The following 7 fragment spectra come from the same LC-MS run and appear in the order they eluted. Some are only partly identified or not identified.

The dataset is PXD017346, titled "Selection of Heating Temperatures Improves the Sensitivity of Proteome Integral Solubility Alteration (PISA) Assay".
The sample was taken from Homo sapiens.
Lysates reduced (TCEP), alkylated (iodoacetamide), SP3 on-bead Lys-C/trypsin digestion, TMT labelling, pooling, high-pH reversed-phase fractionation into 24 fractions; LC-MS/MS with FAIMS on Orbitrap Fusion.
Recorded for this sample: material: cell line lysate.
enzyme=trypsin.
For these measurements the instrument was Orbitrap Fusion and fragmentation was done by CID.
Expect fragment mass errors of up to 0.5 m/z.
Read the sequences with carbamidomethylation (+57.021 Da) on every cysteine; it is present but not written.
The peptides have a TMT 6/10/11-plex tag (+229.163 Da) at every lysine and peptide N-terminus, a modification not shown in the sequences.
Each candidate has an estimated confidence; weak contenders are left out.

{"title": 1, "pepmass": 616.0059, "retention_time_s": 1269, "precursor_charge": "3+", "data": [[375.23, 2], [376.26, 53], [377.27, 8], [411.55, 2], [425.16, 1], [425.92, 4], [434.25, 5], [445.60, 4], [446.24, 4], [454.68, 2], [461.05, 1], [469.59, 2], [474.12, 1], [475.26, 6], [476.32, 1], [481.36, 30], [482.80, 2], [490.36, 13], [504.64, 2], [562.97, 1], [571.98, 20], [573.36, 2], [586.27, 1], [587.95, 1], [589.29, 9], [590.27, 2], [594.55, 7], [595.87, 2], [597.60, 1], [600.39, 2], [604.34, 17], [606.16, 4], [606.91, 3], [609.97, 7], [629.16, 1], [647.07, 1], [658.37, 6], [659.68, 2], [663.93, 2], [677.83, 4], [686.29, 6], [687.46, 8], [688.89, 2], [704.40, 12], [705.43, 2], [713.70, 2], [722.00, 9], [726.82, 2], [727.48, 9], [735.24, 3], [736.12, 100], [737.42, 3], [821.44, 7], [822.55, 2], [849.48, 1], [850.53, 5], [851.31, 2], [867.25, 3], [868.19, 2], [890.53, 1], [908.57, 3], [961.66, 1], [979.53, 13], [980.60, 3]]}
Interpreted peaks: y1 at 376.26; y1 M+1 at 377.27; y5 2+ at 434.25; y2 at 475.26; y2 M+1 at 476.32; b7-H2O 2+ at 481.36; b7 2+ at 490.36; b8 2+ at 571.98; y3 at 589.29; y3 M+1 at 590.27; b4 at 658.37; y4-NH3 at 687.46; y4 at 704.40; y4 M+1 at 705.43; b11-H2O 2+ at 726.82; b11 2+ at 736.12; b5 at 821.44; b5 M+1 at 822.55; b6 at 908.57; b7 at 979.53; b7 M+1 at 980.60
Sequence: SIEVYSAYN(+0.98)NVK (confidence 50%) or SIEVYSAYNN(+0.98)VK (confidence 45%)
These differ only in where the modification sits.

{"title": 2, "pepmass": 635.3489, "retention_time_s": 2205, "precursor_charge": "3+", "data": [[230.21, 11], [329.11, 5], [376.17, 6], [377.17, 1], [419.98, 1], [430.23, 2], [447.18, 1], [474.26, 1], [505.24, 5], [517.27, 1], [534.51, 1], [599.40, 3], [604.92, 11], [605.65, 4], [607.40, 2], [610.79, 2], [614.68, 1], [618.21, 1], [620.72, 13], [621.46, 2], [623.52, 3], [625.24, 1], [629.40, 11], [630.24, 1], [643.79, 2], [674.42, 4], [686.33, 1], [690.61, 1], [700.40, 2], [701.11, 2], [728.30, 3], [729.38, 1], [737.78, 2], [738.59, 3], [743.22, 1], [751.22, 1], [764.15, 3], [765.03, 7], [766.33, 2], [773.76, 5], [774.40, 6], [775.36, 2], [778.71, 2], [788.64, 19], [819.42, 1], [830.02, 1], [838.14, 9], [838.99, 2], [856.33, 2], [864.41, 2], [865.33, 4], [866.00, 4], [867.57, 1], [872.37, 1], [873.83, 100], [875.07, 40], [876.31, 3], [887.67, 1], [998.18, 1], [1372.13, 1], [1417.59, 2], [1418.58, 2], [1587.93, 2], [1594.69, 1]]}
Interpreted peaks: none
Sequence: not identified

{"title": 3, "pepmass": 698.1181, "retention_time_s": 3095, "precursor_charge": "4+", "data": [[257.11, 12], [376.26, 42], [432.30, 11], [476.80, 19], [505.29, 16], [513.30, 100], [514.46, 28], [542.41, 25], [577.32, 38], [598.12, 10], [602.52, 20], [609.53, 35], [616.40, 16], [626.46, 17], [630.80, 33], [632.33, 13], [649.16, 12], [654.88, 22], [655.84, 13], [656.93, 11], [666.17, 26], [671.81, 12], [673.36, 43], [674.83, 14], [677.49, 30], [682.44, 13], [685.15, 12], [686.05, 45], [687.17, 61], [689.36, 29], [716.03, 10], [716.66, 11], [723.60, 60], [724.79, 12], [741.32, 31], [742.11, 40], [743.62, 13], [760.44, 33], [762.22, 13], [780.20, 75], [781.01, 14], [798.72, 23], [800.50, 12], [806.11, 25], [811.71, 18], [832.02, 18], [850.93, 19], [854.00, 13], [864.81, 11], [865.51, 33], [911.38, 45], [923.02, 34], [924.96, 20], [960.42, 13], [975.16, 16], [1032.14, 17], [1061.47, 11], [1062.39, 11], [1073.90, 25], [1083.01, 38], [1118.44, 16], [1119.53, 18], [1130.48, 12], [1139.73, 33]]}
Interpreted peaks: y1 at 376.26; y2 at 513.30; y2 M+1 at 514.46; y13 3+ at 577.32; b10 2+ at 616.40; y3 at 626.46; b5 at 673.36; y15 3+ at 677.49; y10 2+ at 723.60; b6 at 760.44; y11 2+ at 780.20; y13 2+ at 864.81; b15 2+ at 911.38; b16 2+ at 975.16; b17 2+ at 1032.14; b8 at 1061.47; b18 2+ at 1083.01; b9 at 1118.44
Sequence: GDSLASWDGILDLPEQNTIHK plus a sodium ion in place of a proton (+21.982 Da), site not determined (confidence 90%)

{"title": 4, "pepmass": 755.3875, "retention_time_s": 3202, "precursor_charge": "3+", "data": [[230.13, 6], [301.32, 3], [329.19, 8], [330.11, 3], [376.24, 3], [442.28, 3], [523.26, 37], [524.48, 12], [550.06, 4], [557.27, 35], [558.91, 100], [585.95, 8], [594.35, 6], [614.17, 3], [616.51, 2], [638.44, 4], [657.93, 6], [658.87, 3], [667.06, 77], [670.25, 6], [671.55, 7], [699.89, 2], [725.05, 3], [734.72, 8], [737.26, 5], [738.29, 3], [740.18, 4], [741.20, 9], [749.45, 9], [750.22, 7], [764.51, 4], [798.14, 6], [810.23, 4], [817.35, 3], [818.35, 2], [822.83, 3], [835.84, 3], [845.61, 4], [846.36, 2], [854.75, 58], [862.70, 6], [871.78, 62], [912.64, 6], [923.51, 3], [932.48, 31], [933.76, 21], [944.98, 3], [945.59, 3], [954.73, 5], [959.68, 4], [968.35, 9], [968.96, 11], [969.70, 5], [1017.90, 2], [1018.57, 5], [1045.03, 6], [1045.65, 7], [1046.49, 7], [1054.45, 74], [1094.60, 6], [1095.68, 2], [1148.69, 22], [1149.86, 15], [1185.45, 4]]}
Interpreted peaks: b1 at 329.19; y1 at 376.24; b2 at 442.28; y2 at 523.26; b3 at 557.27; y9 2+ at 616.51; y3 at 638.44; y10 2+ at 667.06; b4 at 670.25; b11 2+ at 699.89; y4 at 737.26; y4 M+1 at 738.29; precursor-H2O 3+ at 749.45; b5 at 817.35; y13 2+ at 854.75; b14 2+ at 871.78; y6 at 923.51; b6 at 932.48; b15 2+ at 944.98; y15 2+ at 968.96; y8 at 1094.60; y8 M+1 at 1095.68
Sequence: VIDIFDTDGNGEVDFK with a sodium ion in place of a proton (+21.982 Da); the site is not settled (confidence 90%)

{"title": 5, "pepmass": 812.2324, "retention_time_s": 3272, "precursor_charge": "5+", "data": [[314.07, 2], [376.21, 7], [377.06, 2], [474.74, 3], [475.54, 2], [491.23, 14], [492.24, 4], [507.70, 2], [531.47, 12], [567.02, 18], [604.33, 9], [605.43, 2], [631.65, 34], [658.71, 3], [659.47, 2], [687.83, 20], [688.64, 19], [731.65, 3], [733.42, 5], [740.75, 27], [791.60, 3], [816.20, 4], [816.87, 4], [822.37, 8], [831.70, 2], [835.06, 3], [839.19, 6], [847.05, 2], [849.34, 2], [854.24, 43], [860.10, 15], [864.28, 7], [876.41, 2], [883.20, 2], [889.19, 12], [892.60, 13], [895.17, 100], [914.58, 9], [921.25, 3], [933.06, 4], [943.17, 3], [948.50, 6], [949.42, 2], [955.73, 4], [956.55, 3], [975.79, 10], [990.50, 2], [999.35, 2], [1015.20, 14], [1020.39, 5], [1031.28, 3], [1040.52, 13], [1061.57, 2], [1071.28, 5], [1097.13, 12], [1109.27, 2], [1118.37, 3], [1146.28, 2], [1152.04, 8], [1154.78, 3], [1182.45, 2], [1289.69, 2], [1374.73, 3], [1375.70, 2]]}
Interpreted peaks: y1 at 376.21; y1 M+1 at 377.06; y2 at 491.23; y2 M+1 at 492.24; b8 2+ at 531.47; b9 2+ at 567.02; y3 at 604.33; y3 M+1 at 605.43; b10 2+ at 631.65; b11 2+ at 687.83; y4 at 733.42; y11 2+ at 740.75; b6 at 849.34; y23 3+ at 895.17; b7 at 948.50; b7 M+1 at 949.42; b17 2+ at 955.73; y25 3+ at 975.79; y26 3+ at 999.35; b8 at 1061.57; b20 2+ at 1118.37; y18 2+ at 1152.04; b11 at 1374.73; b11 M+1 at 1375.70
Sequence: NMDTSAVLAEIPAGPGREPVQTLYSQSPALELDK isolated at M+1 (confidence 75%) or NMDTSAVLAEIPAGPGREPVQ(+0.98)TLYSQSPALELDK (confidence 20%)
The extra dalton could be deamidation or an isotope peak.

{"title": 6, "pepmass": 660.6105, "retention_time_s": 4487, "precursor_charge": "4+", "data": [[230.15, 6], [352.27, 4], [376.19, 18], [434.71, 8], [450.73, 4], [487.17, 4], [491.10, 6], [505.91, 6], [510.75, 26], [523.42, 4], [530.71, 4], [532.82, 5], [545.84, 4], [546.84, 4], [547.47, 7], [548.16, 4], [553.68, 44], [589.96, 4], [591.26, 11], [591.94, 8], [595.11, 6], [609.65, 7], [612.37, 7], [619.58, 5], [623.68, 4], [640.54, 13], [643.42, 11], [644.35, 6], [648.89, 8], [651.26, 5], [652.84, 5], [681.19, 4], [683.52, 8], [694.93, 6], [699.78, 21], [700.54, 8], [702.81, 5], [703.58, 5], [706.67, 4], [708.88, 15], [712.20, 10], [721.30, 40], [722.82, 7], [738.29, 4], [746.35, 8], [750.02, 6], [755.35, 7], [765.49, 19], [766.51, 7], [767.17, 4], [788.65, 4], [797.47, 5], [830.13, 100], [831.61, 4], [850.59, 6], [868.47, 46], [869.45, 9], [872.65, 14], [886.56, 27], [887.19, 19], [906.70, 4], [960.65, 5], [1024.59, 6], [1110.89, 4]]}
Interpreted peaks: y1 at 376.19; y2 at 523.42; b9-H2O 2+ at 643.42; b10-H2O 2+ at 699.78; b10 2+ at 708.88; y10 2+ at 712.20; y4 at 721.30; b11 2+ at 765.49; b12 2+ at 830.13; y5 at 868.47; y5 M+1 at 869.45; b13 2+ at 886.56; b15 2+ at 1024.59
Sequence: YHEQLSTQSLIELFES(-18.01)FK (confidence 85%)

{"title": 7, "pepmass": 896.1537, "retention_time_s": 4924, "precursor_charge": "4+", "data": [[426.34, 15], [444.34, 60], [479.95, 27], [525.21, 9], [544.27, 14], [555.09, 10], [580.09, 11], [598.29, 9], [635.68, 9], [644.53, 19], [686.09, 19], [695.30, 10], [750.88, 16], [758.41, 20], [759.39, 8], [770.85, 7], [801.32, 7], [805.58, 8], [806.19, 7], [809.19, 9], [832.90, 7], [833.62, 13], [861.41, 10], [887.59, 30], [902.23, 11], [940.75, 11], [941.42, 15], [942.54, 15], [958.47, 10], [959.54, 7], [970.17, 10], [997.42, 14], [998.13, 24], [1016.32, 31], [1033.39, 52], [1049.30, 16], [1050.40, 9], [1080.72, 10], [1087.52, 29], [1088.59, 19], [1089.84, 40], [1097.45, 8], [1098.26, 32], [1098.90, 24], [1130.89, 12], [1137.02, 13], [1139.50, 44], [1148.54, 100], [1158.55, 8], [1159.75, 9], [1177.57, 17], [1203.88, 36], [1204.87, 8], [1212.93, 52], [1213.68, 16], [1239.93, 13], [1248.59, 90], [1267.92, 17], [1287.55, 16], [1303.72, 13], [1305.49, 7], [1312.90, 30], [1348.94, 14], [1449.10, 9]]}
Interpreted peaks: none
Sequence: no confident match